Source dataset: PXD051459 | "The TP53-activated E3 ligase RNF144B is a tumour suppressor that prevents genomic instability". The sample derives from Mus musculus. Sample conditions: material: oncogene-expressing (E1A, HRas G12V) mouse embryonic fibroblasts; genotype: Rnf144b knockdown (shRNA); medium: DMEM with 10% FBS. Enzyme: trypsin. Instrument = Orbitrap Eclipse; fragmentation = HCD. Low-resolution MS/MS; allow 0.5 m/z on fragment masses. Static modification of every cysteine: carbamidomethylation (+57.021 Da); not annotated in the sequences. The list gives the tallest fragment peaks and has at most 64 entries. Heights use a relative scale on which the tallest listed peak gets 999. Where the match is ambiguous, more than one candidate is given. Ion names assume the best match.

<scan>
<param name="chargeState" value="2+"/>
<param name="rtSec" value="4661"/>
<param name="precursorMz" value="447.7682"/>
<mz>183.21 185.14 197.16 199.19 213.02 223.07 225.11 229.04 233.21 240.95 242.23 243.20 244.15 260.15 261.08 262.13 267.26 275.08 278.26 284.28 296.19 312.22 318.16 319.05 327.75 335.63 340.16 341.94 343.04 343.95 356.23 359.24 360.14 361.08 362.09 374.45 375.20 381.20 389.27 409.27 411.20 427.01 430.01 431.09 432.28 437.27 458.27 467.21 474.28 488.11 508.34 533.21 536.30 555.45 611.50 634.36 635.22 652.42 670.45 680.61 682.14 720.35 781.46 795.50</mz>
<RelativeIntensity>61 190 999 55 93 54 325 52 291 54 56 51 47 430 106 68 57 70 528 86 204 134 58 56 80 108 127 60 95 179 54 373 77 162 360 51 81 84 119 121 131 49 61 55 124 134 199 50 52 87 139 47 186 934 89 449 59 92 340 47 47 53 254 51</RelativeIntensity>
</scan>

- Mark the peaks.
  y2 +LK (260.15); y3 +V (359.24); y4 +V (458.27); y5 +P (555.45); y5^2 (278.26); y6 +D (670.45); y6^2 (335.63); b2 +[-17.0265]-QI (225.11); b3 +D (340.16); b4 +P (437.27); b5 +V (536.30); y2-18 (242.23); y6-18 (652.42); a2 (197.16); a3 (312.22); a4 (409.27); a5 (508.34); y3+i (360.14)

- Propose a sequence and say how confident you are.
  [-17.0265]-QIDPVVLK
Estimated probability: 99%

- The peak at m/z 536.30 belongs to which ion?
  The ion b5 gives the peak at m/z 536.30; it corresponds to the first 5 residues (QIDPV), charge 1+.

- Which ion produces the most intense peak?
  m/z 197.16 is assigned as a2, that is, the first 2 residues (QI), charge 1+, minus CO.

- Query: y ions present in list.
  y2, y3, y4, y5 and y6.